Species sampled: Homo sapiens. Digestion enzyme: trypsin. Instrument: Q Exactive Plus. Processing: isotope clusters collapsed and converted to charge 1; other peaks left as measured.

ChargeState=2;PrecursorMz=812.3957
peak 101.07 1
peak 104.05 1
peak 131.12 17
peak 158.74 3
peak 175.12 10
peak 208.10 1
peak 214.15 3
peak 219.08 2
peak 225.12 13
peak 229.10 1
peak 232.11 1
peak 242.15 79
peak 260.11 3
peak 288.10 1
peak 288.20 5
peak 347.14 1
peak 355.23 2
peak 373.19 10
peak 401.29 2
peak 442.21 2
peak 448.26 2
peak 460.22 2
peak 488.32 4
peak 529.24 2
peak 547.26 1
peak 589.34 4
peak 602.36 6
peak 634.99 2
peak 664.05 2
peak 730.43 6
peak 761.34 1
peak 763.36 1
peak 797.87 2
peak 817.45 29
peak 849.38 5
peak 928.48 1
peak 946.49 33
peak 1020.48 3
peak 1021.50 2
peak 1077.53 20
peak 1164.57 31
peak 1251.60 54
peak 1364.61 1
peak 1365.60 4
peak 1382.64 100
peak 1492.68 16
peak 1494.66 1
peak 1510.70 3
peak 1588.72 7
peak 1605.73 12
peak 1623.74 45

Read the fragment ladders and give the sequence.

Converting the precursor at m/z 812.3957 (2+) to neutral mass gives 1622.777 Da.

The y ions, taken from the C-terminus, build up from water plus a proton (19.018):
y1 175.12: +156.10 = R
y2 288.20: +113.08 = L/I
y3 401.29: +113.09 = L/I
y4 488.32: +87.03 = S
y5 602.36: +114.04 = N
y6 730.43: +128.07 = Q
y7 817.45: +87.02 = S
y8 946.49: +129.04 = E
y9 1077.53: +131.04 = M
y10 1164.57: +87.04 = S
y11 1251.60: +87.03 = S
y12 1382.64: +131.04 = M
y13 1510.70: +128.06 = Q
Last y ion to MH+: 113.08 = L/I

b series, read from the N-terminus, beginning at a proton (1.007):
b2 242.15: +241.14 = a gap that could be L/I + Q
b3 373.19: +131.04 = M
b4 460.22: +87.03 = S

For the matched peptide, IQMSSMESQNSLLR, the calculated mass is 1622.776 Da. The mass differences alone cannot distinguish L from I.

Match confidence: 0.99
Assignments:
y12: 1382.64
b2: 242.15
y11: 1251.60
y8: 946.49
y10: 1164.57
y7: 817.45
y9: 1077.53
y13-H2O: 1492.68
b2-NH3: 225.12
b3: 373.19
y1: 175.12
y5: 602.36
y6: 730.43
y2: 288.20
y4: 488.32
y12-NH3: 1365.60
y13: 1510.70
internal QM: 260.11
a2: 214.15
b4: 460.22
y3: 401.29
b4-H2O: 442.21
b5-H2O: 529.24
internal MS: 219.08
y8-H2O: 928.48
immonium Q: 101.07
immonium M: 104.05
internal QM-CO: 232.11
internal QMS: 347.14